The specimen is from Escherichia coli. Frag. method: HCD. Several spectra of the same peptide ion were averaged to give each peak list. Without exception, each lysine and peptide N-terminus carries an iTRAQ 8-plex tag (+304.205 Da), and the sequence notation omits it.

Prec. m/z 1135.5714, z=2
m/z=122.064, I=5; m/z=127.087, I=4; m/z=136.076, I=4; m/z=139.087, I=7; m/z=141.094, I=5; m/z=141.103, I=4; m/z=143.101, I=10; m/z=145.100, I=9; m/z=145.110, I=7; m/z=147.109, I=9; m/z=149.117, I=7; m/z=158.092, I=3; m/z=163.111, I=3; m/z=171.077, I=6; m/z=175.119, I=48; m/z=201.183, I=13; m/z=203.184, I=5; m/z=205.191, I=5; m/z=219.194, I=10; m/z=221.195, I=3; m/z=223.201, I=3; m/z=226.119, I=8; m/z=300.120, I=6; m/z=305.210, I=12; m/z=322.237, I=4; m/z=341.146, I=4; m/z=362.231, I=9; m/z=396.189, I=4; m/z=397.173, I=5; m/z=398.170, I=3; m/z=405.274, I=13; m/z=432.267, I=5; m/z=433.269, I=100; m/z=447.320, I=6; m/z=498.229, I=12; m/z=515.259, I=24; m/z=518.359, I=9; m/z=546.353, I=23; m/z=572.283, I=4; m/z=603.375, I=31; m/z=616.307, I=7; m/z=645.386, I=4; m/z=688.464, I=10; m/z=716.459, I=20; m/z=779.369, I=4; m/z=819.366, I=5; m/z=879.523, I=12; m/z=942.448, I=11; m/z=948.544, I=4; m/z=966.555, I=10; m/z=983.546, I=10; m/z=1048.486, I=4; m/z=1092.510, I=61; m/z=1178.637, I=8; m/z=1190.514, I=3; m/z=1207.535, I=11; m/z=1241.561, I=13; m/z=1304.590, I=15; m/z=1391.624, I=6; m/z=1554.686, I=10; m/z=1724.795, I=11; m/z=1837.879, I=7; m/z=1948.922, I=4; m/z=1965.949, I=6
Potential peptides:
* QIGIYSPN[+0.9840]GQQYTPQDR | near certain
Modified residues: deamidation on N8; Share of listed intensity explained: 71%; Protein match: Pyruvate dehydrogenase E1 component (aceE, P0AFG8); Protein positions: 535-551; Protein's organism: Escherichia coli; Stretches of unproven order: G9-Q11, P14-D16
What each peak is:
| m/z | ion |
|---|---|
| 175.12 | y1 |
| 515.26 | y4 |
| 616.31 | y5 |
| 779.37 | y6 |
| 1092.51 | y9 |
| 1207.54 | y10 |
| 1304.59 | y11 |
| 1391.62 | y12 |
| 1554.69 | y13 |
| 1724.80 | y15 |
| 1837.88 | y16 |
| 433.27 | b1 |
| 546.35 | b2 |
| 603.38 | b3 |
| 716.46 | b4 |
| 879.52 | b5 |
| 966.56 | b6 |
| 1178.64 | b8 |
| 158.09 | y1-NH3 |
| 498.23 | y4-NH3 |
| 1190.51 | y10-NH3 |
| 948.54 | b6-H2O |
| 405.27 | a1 |
| 518.36 | a2 |
| 688.46 | a4 |
| 226.12 | internal PQ |
| 300.12 | internal SPN[+0.9840] |
| 341.15 | internal PQD |
| 398.17 | internal PN[+0.9840]GQ |
| 136.08 | imm. Y |
| 305.21 | cleaved tag |